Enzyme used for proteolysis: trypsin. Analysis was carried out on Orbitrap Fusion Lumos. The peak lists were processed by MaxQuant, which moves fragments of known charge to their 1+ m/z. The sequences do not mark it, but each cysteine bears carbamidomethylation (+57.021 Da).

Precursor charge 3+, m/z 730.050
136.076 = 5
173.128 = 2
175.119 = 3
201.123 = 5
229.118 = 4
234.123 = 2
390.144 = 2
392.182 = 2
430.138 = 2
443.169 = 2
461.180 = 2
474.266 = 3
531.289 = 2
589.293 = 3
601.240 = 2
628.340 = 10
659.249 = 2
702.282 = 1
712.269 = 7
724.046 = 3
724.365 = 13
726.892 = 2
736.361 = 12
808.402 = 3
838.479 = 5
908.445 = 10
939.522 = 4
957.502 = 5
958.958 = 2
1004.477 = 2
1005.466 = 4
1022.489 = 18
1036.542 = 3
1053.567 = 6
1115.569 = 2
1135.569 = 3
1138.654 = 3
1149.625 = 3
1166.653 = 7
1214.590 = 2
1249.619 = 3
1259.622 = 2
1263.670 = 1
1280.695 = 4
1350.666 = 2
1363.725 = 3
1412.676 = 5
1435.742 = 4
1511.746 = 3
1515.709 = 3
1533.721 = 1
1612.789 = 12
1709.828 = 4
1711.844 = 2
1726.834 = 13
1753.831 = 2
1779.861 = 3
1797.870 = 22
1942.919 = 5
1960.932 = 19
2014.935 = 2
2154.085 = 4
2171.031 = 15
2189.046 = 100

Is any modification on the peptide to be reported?
No, nothing to report.

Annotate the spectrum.
175.12: y1 +R, 474.27: y4 +VAE, 589.29: y5 +D, 736.36: y6 +F, 908.45: y8 +TA, 1022.49: y9 +N, 1135.57: y10 +L, 1249.62: y11 +N, 1350.67: y12 +T, 628.34: b5, 838.48: b7 +PL, 939.52: b8 +T, 1053.57: b9 +N, 1166.65: b10 +L, 1280.70: b11 +N, 726.89: b13^2 +TA, 1004.48: y9-H2O, 1005.47: y9-NH3, 1036.54: b9-NH3, 1149.63: b10-NH3, 1263.67: b11-NH3, 1363.73: b12-H2O, 1435.74: b13-NH3, 1138.65: a10, 724.05: parent-H2O^3

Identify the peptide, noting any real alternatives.
LRKDDPLTNLNTAFDVAER
Estimated confidence: very strong, 99%

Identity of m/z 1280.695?
The signal at m/z 1280.695 is annotated b11: the first 11 residues (LRKDDPLTNLN), charge 1+.

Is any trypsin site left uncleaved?
2 skipped, after R2 and K3.